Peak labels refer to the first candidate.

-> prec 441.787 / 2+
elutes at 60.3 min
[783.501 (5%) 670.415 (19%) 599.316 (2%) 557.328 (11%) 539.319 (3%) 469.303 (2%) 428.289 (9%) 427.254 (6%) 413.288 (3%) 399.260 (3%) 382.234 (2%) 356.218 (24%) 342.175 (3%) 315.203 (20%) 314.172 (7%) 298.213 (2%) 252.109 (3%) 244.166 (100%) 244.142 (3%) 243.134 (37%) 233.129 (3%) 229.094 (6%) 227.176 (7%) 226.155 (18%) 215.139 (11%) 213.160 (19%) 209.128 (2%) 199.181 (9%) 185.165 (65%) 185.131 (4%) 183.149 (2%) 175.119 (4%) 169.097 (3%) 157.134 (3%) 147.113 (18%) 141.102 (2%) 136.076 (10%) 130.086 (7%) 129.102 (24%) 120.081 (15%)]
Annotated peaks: 129.102 [y1-H2O]; 130.086 [y1-NH3]; 141.102 [int(AP-CO)]; 147.113 [y1]; 157.134 [int(LA-CO)]; 169.097 [int(AP)]; 185.131 [int(LA)]; 185.165 [a2]; 199.181 [int(LL-CO)]; 213.160 [b2]; 215.139 [int(LE-CO)]; 226.155 [y2-H2O]; 227.176 [int(LL)]; 243.134 [int(LE)]; 244.166 [y2]; 314.172 [int(ELA)]; 315.203 [y3]; 356.218 [int(LLE)]; 427.254 [int(LELA)]; 428.289 [y4]; 469.303 [int(LLEL)]; 539.319 [y5-H2O]; 557.328 [y5]; 670.415 [y6]; 783.501 [y7]
Interpretation: VLLELAPK - 0.99
Modified residues: none
Explained intensity: 87%
Bonds covered: 7 of 7
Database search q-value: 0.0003
Observed mass: 881.559 Da
Order not shown by the fragments: none

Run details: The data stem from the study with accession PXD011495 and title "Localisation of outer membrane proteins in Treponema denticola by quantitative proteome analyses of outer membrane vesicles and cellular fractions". Origin (species): Treponema denticola ATCC 35405. Recorded for this sample: strain: ATCC 35405. The digesting enzyme was trypsin. Spectra were acquired by HCD fragmentation; the instrument was Q Exactive.